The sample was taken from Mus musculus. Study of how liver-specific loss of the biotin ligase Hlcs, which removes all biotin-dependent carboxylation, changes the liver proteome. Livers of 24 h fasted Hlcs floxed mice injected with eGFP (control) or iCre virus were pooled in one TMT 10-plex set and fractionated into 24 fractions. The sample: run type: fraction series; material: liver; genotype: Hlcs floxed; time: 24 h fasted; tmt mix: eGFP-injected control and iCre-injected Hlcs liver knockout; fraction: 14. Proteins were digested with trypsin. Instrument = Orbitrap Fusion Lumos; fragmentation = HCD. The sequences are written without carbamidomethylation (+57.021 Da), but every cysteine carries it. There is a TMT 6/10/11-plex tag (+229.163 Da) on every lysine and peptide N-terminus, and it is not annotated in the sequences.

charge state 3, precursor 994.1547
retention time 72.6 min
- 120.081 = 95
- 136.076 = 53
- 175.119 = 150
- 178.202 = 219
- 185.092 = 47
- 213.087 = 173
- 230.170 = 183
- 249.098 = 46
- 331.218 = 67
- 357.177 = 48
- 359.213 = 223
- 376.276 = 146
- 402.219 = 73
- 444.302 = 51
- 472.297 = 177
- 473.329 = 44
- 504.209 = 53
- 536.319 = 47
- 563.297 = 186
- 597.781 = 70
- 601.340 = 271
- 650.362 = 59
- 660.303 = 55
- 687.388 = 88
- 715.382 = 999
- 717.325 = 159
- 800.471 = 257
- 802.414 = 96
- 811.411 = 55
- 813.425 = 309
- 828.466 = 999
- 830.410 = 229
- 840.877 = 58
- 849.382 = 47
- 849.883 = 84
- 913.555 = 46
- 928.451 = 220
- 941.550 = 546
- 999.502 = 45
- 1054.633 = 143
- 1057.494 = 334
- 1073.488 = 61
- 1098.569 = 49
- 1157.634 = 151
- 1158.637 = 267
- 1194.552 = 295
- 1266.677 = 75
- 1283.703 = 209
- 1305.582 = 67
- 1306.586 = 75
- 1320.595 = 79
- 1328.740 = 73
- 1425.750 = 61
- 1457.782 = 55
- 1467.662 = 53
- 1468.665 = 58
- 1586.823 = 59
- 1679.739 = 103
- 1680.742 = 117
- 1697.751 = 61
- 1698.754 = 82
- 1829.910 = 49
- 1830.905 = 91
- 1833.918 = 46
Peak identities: none
Proposed peptide: unidentified